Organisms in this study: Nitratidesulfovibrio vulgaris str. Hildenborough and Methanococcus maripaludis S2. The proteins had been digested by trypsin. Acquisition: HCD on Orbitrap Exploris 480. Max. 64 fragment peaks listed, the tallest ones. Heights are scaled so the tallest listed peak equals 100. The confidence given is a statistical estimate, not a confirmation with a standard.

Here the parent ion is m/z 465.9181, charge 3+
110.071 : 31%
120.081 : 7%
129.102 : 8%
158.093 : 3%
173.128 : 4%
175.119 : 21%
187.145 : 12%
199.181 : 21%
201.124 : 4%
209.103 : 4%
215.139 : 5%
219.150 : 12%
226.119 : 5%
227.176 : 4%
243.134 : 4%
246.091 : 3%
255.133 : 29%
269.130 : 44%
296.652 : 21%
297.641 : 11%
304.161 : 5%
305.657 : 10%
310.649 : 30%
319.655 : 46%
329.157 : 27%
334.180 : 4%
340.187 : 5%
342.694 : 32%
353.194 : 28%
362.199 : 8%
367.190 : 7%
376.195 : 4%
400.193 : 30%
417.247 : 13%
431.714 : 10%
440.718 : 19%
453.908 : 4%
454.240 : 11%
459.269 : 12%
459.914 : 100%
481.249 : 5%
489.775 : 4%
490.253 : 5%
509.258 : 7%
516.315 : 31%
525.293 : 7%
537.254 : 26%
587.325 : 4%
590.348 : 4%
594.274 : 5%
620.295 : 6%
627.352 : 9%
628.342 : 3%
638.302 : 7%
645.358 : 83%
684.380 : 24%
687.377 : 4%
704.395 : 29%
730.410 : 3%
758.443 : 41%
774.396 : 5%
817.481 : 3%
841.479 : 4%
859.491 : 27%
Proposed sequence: RGDAHTIEVLER
Confidence: 0.99
Runners-up: none
Mods: none
Calculated monoisotopic mass: 1394.7266 Da
Precursor mass error: +4.2 ppm
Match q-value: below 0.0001
Source protein: Conserved archaeal protein (MMP0141, Q6M0X7)
Location: 128-139
Protein's organism: Methanococcus maripaludis
Order not fixed by the main ion series: R1-D3
Assignments: 175.12: y1, 304.16: y2, 417.25: y3, 516.32: y4, 645.36: y5, 758.44: y6, 859.49: y7, 329.16: b3, 400.19: b4, 537.25: b5, 269.13: b5^2+, 638.30: b6, 319.66: b6^2+, 376.20: b7^2+, 440.72: b8^2+, 490.25: b9^2+, 158.09: y1-NH3, 627.35: y5-H2O, 841.48: y7-H2O, 489.78: y8-H2O^2+, 525.29: y9-H2O^2+, 620.30: b6-H2O, 310.65: b6-H2O^2+, 367.19: b7-H2O^2+, 431.71: b8-H2O^2+, 481.25: b9-H2O^2+, 509.26: a5, 459.91: prec-H2O^3+, 187.15: int(TI-CO), 209.10: int(AH), 215.14: int(TI), 243.13: int(IE), 110.07: Imm-H